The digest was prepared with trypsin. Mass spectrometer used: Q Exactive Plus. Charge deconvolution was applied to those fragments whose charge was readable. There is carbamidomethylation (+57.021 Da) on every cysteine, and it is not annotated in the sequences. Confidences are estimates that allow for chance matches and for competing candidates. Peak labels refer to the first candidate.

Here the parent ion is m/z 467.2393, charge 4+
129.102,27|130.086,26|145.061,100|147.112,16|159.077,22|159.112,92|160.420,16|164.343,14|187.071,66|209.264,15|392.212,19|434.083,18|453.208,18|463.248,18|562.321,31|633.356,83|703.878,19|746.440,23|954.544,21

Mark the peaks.
y(1) 147.112
y(4) 392.212
y(5) 463.248
y(6) 562.321
y(7) 633.356
y(8) 746.440
y(10) 954.544
y(14)++ 703.878
b(2) 145.061
y(1)-H2O 129.102
y(1)-NH3 130.086
TG internal 159.077
GE internal 187.071
DSHI internal 453.208

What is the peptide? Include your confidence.
SGESVDSHIAHIAVATGSK, 99%

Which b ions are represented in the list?
b2.

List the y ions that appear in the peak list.
y1, y4, y5, y6, y7, y8, y10 and y14.

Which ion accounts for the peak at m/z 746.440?
The annotation at m/z 746.440 is y(8), which stands for the last 8 residues (IAVATGSK), charge 1+.

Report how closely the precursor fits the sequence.
The m/z calculates to 467.2393, so the error is +0.1 ppm.